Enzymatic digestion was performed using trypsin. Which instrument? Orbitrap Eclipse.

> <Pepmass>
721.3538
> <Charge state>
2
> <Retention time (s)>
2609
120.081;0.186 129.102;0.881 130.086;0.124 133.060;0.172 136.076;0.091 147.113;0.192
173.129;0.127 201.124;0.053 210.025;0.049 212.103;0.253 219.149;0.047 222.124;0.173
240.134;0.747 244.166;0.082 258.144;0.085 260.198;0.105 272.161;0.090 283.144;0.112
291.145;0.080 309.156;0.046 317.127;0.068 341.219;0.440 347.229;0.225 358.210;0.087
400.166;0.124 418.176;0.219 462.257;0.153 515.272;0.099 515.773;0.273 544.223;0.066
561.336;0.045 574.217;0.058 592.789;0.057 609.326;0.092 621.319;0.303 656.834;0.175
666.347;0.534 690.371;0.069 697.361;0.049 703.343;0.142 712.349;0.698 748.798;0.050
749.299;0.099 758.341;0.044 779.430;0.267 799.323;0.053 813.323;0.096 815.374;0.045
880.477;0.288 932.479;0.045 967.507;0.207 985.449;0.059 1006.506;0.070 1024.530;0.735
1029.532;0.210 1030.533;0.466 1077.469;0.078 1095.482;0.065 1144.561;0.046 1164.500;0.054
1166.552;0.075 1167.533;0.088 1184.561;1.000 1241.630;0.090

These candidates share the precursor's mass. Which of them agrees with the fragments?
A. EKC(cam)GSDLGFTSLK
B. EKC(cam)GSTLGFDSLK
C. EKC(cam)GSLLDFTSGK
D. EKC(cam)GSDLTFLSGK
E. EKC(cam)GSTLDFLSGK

Answer: B (EKC(cam)GSTLGFDSLK). Matching b and y ions: 12 for A, 16 for B, 9 for C, 9 for D and 11 for E.

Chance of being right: 99%
Labelled peaks: y1 +K 147.113 | y2 +L 260.198 | y3 +S 347.229 | y4 +D 462.257 | y5 +F 609.326 | y6 +G 666.347 | y7 +L 779.430 | y8 +T 880.477 | y9 +S 967.507 | y10 +G 1024.530 | y11 +C(cam) 1184.561 | y11++ 592.789 | y12++ +K 656.834 | b2 +EK 258.144 | b3 +C(cam) 418.176 | b10 1095.482 | y1-H2O 129.102 | y1-NH3 130.086 | y11-H2O 1166.552 | y11-NH3 1167.533 | b2-H2O 240.134 | b3-H2O 400.166 | b5-H2O 544.223 | b8-H2O 815.374 | b10-H2O 1077.469 | b11-H2O 1164.500 | precursor-H2O++ 712.349 | int(SL-CO) 173.129 | int(SL) 201.124 | int(TLG) 272.161 | imm. F 120.081